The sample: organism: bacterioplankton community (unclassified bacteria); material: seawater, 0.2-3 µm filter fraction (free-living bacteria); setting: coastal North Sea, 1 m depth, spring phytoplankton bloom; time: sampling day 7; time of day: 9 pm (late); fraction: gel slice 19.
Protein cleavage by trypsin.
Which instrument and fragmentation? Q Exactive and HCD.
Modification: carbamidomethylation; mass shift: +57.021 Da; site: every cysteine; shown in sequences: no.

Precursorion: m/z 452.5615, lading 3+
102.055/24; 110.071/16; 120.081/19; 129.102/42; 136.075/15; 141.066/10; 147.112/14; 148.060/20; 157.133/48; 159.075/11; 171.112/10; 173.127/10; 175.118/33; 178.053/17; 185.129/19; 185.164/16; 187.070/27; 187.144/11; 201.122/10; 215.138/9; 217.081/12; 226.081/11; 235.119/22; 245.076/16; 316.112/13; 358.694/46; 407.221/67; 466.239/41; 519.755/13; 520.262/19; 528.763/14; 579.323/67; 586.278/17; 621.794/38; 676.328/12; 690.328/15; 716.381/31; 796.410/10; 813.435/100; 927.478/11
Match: IADENPHLYQR
Confidence: high, 99%
Modifications: none; Molecular formula: C59H90N18O19; Precursor mass error: -0.2 ppm; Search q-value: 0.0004; Residues whose order the peaks leave open: Y9-Q10
What each peak is:
102.06  immonium E
110.07  immonium H
136.08  immonium Y
157.13  a2
159.08  int(AD-CO)
175.12  y1
185.13  b2
187.07  int(AD)
217.08  int(DE-CO)
235.12  int(PH)
245.08  int(DE)
316.11  int(ADE)
358.69  y5^2
407.22  y6^2
466.24  y3
519.76  y8-H2O^2
528.76  y8^2
579.32  y4
586.28  y9^2
621.79  y10^2
716.38  y5
796.41  y6-NH3
813.44  y6
927.48  y7